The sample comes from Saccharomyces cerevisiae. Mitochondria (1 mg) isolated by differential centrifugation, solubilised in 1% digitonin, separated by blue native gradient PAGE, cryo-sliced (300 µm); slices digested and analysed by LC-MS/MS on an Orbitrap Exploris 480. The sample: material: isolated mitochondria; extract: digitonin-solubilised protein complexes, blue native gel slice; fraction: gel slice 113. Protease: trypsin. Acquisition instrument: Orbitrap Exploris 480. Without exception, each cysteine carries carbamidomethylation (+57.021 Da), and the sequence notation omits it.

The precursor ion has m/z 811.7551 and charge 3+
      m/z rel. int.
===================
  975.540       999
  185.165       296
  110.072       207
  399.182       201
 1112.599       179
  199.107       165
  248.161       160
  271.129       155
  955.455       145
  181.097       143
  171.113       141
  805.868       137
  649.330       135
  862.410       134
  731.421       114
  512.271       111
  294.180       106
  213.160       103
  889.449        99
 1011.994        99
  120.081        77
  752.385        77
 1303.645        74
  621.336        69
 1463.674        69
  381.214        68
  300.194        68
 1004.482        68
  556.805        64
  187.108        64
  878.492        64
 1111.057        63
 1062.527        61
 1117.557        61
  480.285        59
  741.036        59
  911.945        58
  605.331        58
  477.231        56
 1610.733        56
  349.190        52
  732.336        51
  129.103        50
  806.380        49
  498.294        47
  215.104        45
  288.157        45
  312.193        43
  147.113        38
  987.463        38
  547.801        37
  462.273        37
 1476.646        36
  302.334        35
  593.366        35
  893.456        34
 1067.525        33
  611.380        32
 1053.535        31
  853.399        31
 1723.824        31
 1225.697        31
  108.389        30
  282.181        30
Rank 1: VLPTLSVLFCGEIDHFKNDTK, probability 99%
Elemental formula: C110H173N27O33S
Calculated mass: 2432.2410 Da
Matched intensity: 59%
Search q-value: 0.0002
Protein: Mitochondrial import receptor subunit TOM40 (TOM40, P23644)
Location: 332-352
Species: Saccharomyces cerevisiae
Precursor neutral mass: 2432.243 Da
Order not shown by the fragments: V1-L2, G11-E12, N18-D19
Ion assignments:
  110.072 imm H
  120.081 imm F
  129.103 y_1-18
  147.113 y_1
  171.113 internal-PT-28
  181.097 internal-PT-18
  185.165 a_2
  187.108 internal-SV
  199.107 internal-PT
  213.160 b_2
  248.161 y_2
  282.181 internal-LSV-18
  294.180 internal-LPT-18
  300.194 internal-LSV
  312.193 internal-LPT
  477.231 y_4
  498.294 internal-PTLSV
  593.366 b_6-18
  605.331 y_5
  611.380 b_6
  732.336 y_12(2+)
  741.036 y_19(3+)
  752.385 y_6
  805.868 y_13(2+)
  853.399 y_14-18(2+)
  862.410 y_14(2+)
  889.449 y_7
  911.945 y_15(2+)
  955.455 y_16(2+)
  987.463 y_8-17
  1004.482 y_8
  1011.994 y_17(2+)
  1053.535 y_18-18(2+)
  1062.527 y_18(2+)
  1111.057 y_19(2+)
  1112.599 b_10-18
  1117.557 y_9
  1303.645 y_11
  1463.674 y_12
  1610.733 y_13
  1723.824 y_14